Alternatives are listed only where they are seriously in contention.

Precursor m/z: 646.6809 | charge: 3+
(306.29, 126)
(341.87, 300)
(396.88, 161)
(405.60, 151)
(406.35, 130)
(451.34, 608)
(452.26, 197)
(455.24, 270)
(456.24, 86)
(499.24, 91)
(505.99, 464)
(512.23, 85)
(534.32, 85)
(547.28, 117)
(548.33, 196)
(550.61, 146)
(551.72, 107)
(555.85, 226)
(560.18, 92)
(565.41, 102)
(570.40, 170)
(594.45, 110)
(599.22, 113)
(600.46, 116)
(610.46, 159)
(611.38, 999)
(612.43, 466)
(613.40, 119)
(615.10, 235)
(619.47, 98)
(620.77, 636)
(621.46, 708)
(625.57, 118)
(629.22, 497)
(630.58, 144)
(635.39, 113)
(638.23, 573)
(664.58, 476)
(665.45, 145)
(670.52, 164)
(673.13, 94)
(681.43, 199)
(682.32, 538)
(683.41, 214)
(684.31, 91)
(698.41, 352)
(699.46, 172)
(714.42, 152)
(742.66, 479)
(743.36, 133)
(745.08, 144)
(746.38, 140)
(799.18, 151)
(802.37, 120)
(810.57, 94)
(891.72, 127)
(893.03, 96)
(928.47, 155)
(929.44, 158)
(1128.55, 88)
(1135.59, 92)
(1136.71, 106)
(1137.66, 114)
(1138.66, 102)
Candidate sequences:
1. VNQIGSVTESLQAC[+57.0215]K[+304.2071], 0.80
2. VNQIGSVTESIQAC[+57.0215]K[+304.2071], 0.20
These differ only by I and L, which have the same mass.
Explained peaks for the first candidate:
ion	m/z
y_1 +K[+304.2071]	451.34
y_2 +C[+57.0215]	611.38
y_2++	306.29
y_3 +A	682.32
y_3++	341.87
y_4 +Q	810.57
y_6++ +SL	505.99
y_7++ +E	570.40
y_8++ +T	620.77
y_9++ +V	670.52
y_11++ +GS	742.66
y_12++ +I	799.18
b_4	455.24
b_5 +G	512.23
b_6 +S	599.22
b_7 +V	698.41
b_9 +TE	928.47
b_11 +SL	1128.55
b_12++ +Q	629.22
b_13++ +A	664.58
b_10-H2O++	499.24
b_11-H2O++	555.85
y_1 isotope	452.26
b_4 isotope	456.24
y_2 isotope	612.43
y_3 isotope	683.41
b_7 isotope	699.46

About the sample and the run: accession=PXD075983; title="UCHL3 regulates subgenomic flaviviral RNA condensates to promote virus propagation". Species sampled: Homo sapiens. Sample conditions: strain: HEK293; material: streptavidin pulldown of cell lysate; extract: biotinylated proteins (BASU proximity labelling, streptavidin enrichment); mixed conditions: ZIKV sfRNA-BoxB or control RNA motif, Zika virus or mock infection. Proteins were cut into peptides with trypsin. Acquisition details: instrument Q Exactive HF, fragmentation CID. Low-resolution MS/MS; allow 0.5 m/z on fragment masses.